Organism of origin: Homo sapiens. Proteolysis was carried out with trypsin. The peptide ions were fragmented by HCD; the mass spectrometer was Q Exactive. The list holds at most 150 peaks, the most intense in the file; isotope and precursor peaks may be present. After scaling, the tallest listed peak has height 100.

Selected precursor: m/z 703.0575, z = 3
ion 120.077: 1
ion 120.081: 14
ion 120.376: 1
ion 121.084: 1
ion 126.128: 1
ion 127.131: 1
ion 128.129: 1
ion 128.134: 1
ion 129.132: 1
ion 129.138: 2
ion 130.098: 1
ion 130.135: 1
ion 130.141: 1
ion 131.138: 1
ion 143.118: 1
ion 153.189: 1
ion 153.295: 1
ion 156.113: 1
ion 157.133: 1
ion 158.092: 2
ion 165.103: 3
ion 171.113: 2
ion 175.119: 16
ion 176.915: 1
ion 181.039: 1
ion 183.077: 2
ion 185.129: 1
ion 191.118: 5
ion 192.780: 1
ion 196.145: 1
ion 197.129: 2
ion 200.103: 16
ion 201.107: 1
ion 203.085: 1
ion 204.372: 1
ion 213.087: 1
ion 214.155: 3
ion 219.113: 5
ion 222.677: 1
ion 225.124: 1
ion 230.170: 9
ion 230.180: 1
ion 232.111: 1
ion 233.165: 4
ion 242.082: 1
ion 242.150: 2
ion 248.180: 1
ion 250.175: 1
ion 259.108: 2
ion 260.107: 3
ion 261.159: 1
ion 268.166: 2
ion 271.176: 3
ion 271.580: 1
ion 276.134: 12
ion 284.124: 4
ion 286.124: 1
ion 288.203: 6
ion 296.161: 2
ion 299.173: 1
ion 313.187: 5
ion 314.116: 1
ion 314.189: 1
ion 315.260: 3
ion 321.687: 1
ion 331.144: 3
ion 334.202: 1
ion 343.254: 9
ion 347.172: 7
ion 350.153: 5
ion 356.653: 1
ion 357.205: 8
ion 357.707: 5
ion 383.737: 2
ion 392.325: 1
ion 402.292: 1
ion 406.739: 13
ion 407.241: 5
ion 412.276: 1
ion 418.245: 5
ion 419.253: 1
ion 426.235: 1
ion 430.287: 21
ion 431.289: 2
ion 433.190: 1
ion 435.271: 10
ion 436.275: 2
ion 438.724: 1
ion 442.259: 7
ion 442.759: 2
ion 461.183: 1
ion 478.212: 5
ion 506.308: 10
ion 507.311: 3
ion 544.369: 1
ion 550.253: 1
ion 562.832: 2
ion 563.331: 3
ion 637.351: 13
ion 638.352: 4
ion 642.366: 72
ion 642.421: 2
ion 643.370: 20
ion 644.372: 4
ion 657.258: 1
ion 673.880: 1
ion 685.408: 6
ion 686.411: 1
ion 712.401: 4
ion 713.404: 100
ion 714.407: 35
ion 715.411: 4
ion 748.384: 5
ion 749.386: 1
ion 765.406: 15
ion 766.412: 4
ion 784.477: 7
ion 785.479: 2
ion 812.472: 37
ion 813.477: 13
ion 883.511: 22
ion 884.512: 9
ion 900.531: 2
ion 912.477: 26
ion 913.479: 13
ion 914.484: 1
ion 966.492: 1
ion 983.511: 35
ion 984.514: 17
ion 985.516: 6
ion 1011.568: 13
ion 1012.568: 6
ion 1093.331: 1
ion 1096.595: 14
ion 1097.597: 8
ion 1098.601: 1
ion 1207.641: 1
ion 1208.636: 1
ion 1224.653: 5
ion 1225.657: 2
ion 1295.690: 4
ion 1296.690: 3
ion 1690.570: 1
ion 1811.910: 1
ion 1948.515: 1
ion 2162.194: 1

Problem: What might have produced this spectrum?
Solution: (tmt)-LSPDAVAQLAFQMAFLR
Confidence in the match: 99%

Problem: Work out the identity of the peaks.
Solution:
120.081 → imm. F
121.084 → imm. F iso1
126.128 → reporter
127.131 → reporter
128.129 → reporter
128.134 → reporter
129.132 → reporter
129.138 → reporter
130.135 → reporter
130.141 → reporter
131.138 → reporter
143.118 → internal-AV-CO
157.133 → internal-LA-CO
158.092 → y1-NH3+
171.113 → internal-AV
175.119 → y1+
185.129 → internal-LA
191.118 → internal-AF-CO
200.103 → internal-AQ
201.107 → internal-AQ iso1
203.085 → internal-MA
213.087 → internal-PD
214.155 → internal-QL-CO
219.113 → internal-AF
230.170 → intact tag
232.111 → internal-QM-CO
233.165 → internal-FL-CO
242.150 → internal-QL
260.107 → internal-QM
261.159 → internal-FL
271.176 → y2-NH3+
276.134 → internal-FQ
284.124 → internal-PDA
288.203 → y2+
299.173 → internal-VAQ
313.187 → internal-AQL
314.189 → internal-AQL iso1
315.260 → a1+
331.144 → internal-QMA
343.254 → b1+
347.172 → internal-AFQ
350.153 → internal-MAF
402.292 → a2+
412.276 → b2-H2O+
418.245 → y3-NH3+
419.253 → y3-NH3+ iso1
430.287 → b2+
431.289 → b2+ iso1
435.271 → y3+
436.275 → y3+ iso1
478.212 → internal-AFQM
506.308 → y4+
507.311 → y4+ iso1
637.351 → y5+
638.352 → y5+ iso1
642.366 → b4+
643.370 → b4+ iso1
644.372 → b4+ iso2
685.408 → a5+
686.411 → a5+ iso1
713.404 → b5+
714.407 → b5+ iso1
715.411 → b5+ iso2
748.384 → y6-NH3+
749.386 → y6-NH3+ iso1
765.406 → y6+
766.412 → y6+ iso1
784.477 → a6+
785.479 → a6+ iso1
812.472 → b6+
813.477 → b6+ iso1
883.511 → b7+
884.512 → b7+ iso1
912.477 → y7+
913.479 → y7+ iso1
914.484 → y7+ iso2
966.492 → y8-NH3+
983.511 → y8+
984.514 → y8+ iso1
985.516 → y8+ iso2
1011.568 → b8+
1012.568 → b8+ iso1
1096.595 → y9+
1097.597 → y9+ iso1
1098.601 → y9+ iso2
1207.641 → y10-NH3+
1208.636 → y10-NH3+ iso1
1224.653 → y10+
1225.657 → y10+ iso1
1295.690 → y11+
1296.690 → y11+ iso1